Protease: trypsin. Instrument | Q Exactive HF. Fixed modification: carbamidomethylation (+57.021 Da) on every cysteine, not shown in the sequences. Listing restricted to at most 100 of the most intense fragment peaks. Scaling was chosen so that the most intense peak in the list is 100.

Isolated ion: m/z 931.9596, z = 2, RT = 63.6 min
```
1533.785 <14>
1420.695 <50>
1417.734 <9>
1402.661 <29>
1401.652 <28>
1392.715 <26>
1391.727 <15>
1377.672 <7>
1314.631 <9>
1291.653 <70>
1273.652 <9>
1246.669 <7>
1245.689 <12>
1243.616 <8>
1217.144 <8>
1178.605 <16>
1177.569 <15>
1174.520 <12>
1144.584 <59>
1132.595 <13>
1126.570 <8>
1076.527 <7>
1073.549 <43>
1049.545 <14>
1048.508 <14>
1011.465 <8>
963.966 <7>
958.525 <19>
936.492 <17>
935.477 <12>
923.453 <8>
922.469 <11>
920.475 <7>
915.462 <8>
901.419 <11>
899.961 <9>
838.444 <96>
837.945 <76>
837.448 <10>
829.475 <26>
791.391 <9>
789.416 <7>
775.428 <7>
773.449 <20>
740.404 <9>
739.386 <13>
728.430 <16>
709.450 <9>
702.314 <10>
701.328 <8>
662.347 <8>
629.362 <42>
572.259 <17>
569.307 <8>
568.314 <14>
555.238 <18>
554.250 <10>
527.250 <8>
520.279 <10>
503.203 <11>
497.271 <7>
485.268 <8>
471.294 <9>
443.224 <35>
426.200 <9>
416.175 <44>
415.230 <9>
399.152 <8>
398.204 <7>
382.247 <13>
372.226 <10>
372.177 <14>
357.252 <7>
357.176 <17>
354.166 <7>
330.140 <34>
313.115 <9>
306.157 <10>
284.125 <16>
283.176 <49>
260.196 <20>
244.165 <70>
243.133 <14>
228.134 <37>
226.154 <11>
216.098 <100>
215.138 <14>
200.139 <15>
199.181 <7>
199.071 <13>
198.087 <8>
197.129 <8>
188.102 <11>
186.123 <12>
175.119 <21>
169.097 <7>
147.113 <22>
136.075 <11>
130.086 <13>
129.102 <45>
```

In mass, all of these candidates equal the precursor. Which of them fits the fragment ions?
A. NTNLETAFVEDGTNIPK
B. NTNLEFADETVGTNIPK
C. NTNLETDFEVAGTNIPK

The peptide is NTNLEFADETVGTNIPK (B).

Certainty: 99%
Annotated peaks: y_1-H2O (129.102); y_1-NH3 (130.086); y_1 (147.113); a_2 (188.102); b_2-H2O (198.087); b_2-NH3 (199.071); int. NL-CO (200.139); int. LE-CO (215.138); b_2 (216.098); y_2-H2O (226.154); int. NL (228.134); int. LE (243.133); y_2 (244.165); b_3-NH3 (313.115); b_3 (330.140); int. NLE (357.176); y_3 (357.252); a_4 (415.230); b_4-NH3 (426.200); b_4 (443.224); y_4 (471.294); b_5-H2O (554.250); b_5-NH3 (555.238); y_6 (629.362); b_6-H2O (701.328); b_6-NH3 (702.314); y_7 (728.430); y_8 (829.475); precursor-NH3 2+ (923.453); y_9 (958.525); y_10 (1073.549); y_11-H2O (1126.570); y_11 (1144.584); y_12-H2O (1273.652); y_12 (1291.653); y_13 (1420.695); y_14 (1533.785)